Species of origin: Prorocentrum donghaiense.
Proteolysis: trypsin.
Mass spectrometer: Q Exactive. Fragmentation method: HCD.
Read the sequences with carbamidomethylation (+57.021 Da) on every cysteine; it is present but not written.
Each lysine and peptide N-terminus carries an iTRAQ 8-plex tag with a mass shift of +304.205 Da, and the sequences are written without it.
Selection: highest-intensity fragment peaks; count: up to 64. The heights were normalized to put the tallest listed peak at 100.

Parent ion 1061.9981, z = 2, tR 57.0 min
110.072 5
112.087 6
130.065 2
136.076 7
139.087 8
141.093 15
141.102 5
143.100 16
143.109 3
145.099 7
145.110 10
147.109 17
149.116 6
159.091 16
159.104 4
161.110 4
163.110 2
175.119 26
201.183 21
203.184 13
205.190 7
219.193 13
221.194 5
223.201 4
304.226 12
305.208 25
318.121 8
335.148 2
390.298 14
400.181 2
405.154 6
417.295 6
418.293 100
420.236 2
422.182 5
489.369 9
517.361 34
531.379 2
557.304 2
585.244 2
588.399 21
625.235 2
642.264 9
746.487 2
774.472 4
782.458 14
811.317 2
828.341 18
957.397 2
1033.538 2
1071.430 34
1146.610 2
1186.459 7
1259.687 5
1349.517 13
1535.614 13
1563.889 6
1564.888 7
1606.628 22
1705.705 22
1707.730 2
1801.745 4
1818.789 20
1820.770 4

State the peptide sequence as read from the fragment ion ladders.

Precursor m/z 1061.9981 at 2+ works out to 2121.982 Da neutral mass.

The y series is read from the C-terminus and starts from water plus a proton (19.018):
y1 175.119: +156.101 = R
y2 335.148: +160.029 = C(+57.02)
y3 422.182: +87.034 = S
y4 585.244: +163.062 = Y
y5 642.264: +57.020 = G
y6 828.341: +186.077 = W
y7 957.397: +129.056 = E
y8 1071.430: +114.033 = N
y9 1186.459: +115.029 = D
y10 1349.517: +163.058 = Y
y11 1535.614: +186.097 = W
y13 1705.705: +170.091 = tentatively A + V, or G + L/I, order unknown
Subtract the last y ion from the whole peptide (MH+): 417.28 = L/I with the terminal +304.21

b ladder, read from the N-terminal end, beginning with a proton (1.007):
b1 418.293: +417.286 = L/I with the terminal +304.21
b2 517.361: +99.068 = V
b3 588.399: +71.038 = A
b4 774.472: +186.073 = W

Calculated mass 2121.989 Da; matched peptide LVAWYDNEWGYSCR. The masses do not tell L from I, so that choice is not read from the ladders.

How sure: 99%
Assigned peaks: 112.087 imm R-NH3; 136.076 imm Y; 159.091 imm W; 175.119 y1; 318.121 y2-NH3; 335.148 y2; 390.298 a1; 405.154 y3-NH3; 418.293 b1; 422.182 y3; 489.369 a2; 517.361 b2; 585.244 y4; 588.399 b3; 625.235 y5-NH3; 642.264 y5; 746.487 a4; 774.472 b4; 811.317 y6-NH3; 828.341 y6; 957.397 y7; 1071.430 y8; 1186.459 y9; 1349.517 y10; 1535.614 y11; 1606.628 y12; 1705.705 y13